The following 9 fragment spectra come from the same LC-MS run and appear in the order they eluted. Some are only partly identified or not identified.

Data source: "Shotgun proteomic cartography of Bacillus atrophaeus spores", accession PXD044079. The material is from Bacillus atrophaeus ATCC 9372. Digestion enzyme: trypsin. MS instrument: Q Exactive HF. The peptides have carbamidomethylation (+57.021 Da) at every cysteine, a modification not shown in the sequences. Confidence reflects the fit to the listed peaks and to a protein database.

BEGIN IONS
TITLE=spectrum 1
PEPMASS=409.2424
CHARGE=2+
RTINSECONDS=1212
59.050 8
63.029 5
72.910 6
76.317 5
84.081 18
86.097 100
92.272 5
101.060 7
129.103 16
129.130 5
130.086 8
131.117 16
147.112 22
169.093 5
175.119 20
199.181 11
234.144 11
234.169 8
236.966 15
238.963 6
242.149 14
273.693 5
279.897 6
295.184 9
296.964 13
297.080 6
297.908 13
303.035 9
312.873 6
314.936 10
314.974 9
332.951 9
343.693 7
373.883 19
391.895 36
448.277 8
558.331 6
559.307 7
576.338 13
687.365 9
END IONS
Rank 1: LQQTISK
Est. probability: 0.98
Precursor error: -0.3 ppm; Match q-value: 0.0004; Neutral mass: 816.470 Da
Explained peaks:
147.11: y1
234.14: y2
448.28: y4
576.34: y5
242.15: b2
129.10: y1-H2O
130.09: y1-NH3
558.33: y5-H2O
559.31: y5-NH3
687.37: y6-NH3
343.69: y6-H2O++
84.08: imm K-NH3
86.10: imm L/I

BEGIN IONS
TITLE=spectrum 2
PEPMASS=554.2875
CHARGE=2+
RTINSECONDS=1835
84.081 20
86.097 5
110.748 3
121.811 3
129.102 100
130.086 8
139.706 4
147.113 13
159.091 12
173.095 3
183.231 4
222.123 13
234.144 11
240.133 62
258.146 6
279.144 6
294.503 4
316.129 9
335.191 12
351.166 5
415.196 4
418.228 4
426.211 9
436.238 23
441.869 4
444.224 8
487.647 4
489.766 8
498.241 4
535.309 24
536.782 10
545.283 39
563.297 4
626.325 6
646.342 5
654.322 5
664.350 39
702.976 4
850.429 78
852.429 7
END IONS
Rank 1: EKWEVTTSK
Est. probability: 0.99
Precursor error: -0.3 ppm; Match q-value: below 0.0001; Neutral mass: 1106.560 Da
Explained peaks:
147.11: y1
234.14: y2
335.19: y3
436.24: y4
535.31: y5
664.35: y6
850.43: y7
489.77: y8++
258.15: b2
444.22: b3
129.10: y1-H2O
130.09: y1-NH3
418.23: y4-H2O
646.34: y6-H2O
240.13: b2-H2O
426.21: b3-H2O
654.32: b5-H2O
545.28: prec-H2O++
316.13: WE internal
415.20: WEV internal
84.08: imm K-NH3
159.09: imm W

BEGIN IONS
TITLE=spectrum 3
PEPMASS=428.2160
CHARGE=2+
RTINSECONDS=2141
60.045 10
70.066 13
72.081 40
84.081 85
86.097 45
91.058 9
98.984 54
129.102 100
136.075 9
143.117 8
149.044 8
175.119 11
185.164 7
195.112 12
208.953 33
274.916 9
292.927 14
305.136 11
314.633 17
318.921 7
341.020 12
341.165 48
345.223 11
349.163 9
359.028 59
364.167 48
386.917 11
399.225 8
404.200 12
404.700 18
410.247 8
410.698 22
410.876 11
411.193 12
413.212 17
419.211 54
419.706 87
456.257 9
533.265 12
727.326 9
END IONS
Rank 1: KNM(ox)HPGR
Est. probability: 0.75
Neutral mass: 854.417 Da
Explained peaks:
175.12: y1
727.33: y6
364.17: y6++
341.17: b6++
419.21: prec-H2O++
419.71: prec-NH3++
70.07: imm P
84.08: imm K-NH3

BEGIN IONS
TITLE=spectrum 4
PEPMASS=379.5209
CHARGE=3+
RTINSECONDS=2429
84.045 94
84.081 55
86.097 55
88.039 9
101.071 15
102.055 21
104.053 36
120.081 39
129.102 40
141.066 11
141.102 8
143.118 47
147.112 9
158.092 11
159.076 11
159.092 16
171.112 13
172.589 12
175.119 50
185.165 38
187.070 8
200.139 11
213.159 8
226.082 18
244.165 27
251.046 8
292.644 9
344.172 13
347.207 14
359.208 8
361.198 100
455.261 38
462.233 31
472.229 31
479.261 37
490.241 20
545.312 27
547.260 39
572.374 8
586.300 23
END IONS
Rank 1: KAFDQGEWR
Est. probability: 0.99
Precursor error: -0.2 ppm; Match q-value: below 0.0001; Neutral mass: 1135.541 Da
Explained peaks:
175.12: y1
361.20: y2
490.24: y3
547.26: y4
200.14: b2
347.21: b3
462.23: b4
158.09: y1-NH3
344.17: y2-NH3
172.59: y2-NH3++
472.23: y3-H2O
84.05: imm E-H2O
84.08: imm K-NH3
88.04: imm D
101.07: imm Q
102.06: imm E
120.08: imm F
159.09: imm W

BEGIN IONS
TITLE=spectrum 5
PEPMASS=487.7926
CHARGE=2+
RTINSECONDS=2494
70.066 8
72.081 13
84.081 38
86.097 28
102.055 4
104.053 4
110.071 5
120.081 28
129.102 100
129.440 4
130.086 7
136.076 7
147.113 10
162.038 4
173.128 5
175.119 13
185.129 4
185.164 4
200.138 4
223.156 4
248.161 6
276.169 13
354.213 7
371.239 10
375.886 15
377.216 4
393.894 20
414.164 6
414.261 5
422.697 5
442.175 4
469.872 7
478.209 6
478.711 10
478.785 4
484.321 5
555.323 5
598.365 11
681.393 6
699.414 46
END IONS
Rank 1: FKTNLPVR
Est. probability: 0.99
Precursor error: -0.3 ppm; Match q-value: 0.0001; Neutral mass: 973.571 Da
Explained peaks:
175.12: y1
371.24: y3
484.32: y4
598.37: y5
699.41: y6
414.26: y7++
276.17: b2
377.22: b3
354.21: y3-NH3
681.39: y6-H2O
478.79: prec-H2O++
70.07: imm P
72.08: imm V
84.08: imm K-NH3
86.10: imm L/I
120.08: imm F

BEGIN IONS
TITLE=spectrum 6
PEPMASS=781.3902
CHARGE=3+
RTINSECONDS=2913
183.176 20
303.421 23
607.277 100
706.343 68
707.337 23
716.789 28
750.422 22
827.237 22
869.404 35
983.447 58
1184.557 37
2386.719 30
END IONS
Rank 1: KDNKVTEGSTVSINYVSGSSNR
Est. probability: 0.60
Neutral mass: 2341.149 Da
Explained peaks:
607.28: y6
706.34: y7
869.40: y8
983.45: y9

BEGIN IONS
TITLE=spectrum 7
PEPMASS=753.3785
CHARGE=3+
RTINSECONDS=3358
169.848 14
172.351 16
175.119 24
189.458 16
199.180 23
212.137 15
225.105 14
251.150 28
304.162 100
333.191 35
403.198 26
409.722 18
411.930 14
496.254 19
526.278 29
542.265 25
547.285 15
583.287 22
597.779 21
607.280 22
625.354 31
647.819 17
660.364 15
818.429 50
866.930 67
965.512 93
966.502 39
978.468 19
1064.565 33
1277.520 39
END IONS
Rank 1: M(ox)KHLPAQDEQVFSAIKDER
Est. probability: 0.90
Precursor error: -1.1 ppm; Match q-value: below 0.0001; Neutral mass: 2257.114 Da
Explained peaks:
175.12: y1
304.16: y2
547.29: y4
660.36: y5
818.43: y7
409.72: y7++
965.51: y8
1064.57: y9
866.93: y15++
526.28: b4
597.78: b10++
212.14: b2-CH4SO
403.20: b7-NH3++
251.15: HL internal

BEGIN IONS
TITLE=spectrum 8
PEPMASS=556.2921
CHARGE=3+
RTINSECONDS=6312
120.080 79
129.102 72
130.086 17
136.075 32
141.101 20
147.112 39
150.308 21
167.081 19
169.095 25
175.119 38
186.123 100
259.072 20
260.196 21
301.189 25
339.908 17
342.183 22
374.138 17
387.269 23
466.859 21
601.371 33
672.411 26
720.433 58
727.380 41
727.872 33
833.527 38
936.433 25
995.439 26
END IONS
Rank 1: NVTRFDFDAPLMLK
Est. probability: 0.90
Precursor error: -0.2 ppm; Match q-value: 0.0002; Neutral mass: 1665.854 Da
Explained peaks:
147.11: y1
260.20: y2
601.37: y5
301.19: y5++
672.41: y6
727.38: y12++
995.44: b8
129.10: y1-H2O
130.09: y1-NH3
186.12: a2
141.10: AP-CO internal
169.10: AP internal
342.18: PLM internal
120.08: imm F

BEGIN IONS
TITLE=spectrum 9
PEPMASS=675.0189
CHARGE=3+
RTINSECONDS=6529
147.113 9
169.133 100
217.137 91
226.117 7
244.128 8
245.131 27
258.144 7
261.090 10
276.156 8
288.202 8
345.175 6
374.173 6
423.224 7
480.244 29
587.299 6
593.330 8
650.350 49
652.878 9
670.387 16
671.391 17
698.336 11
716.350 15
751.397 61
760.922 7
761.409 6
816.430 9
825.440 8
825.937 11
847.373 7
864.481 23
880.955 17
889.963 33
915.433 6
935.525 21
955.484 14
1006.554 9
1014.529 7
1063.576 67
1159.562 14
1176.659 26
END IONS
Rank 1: LMEETDKIGAALTGLGFEK
Est. probability: 0.99
Precursor error: +0.3 ppm; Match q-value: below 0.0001; Neutral mass: 2022.035 Da
Explained peaks:
147.11: y1
276.16: y2
423.22: y3
480.24: y4
593.33: y5
650.35: y6
751.40: y7
864.48: y8
935.53: y9
1006.55: y10
1063.58: y11
1176.66: y12
652.88: y13++
760.92: y15++
825.44: y16++
889.96: y17++
955.48: y18++
245.13: b2
374.17: b3
847.37: b7
1159.56: b11
258.14: y2-H2O
816.43: y16-H2O++
880.96: y17-H2O++
217.14: a2
244.13: DK internal
261.09: ME internal
345.18: TDK internal
825.94: y16++ isotope